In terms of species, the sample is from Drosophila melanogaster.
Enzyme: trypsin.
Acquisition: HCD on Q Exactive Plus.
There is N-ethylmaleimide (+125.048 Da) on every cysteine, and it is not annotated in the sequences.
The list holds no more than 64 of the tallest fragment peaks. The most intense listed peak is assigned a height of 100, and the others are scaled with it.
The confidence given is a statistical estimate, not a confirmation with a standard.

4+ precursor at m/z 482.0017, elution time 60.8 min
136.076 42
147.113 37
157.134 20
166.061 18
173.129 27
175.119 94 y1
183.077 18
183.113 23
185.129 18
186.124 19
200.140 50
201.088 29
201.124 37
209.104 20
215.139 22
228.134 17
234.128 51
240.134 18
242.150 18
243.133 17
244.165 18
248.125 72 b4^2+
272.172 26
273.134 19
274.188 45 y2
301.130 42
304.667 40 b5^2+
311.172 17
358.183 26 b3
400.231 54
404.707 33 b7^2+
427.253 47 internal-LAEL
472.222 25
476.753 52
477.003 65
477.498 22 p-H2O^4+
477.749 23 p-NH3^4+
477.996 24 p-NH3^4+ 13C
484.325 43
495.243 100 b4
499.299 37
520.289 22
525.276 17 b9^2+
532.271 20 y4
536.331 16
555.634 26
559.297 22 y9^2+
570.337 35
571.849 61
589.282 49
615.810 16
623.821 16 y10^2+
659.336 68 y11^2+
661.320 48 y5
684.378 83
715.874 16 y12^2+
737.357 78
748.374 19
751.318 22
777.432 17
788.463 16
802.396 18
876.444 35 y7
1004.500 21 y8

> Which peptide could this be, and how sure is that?
RSNHLAELQSKEEEVR
ID confidence: near certain
Other contenders: none close

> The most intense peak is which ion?
At m/z 495.243 the ion is b4, which denotes the first 4 residues (RSNH), charge 1+.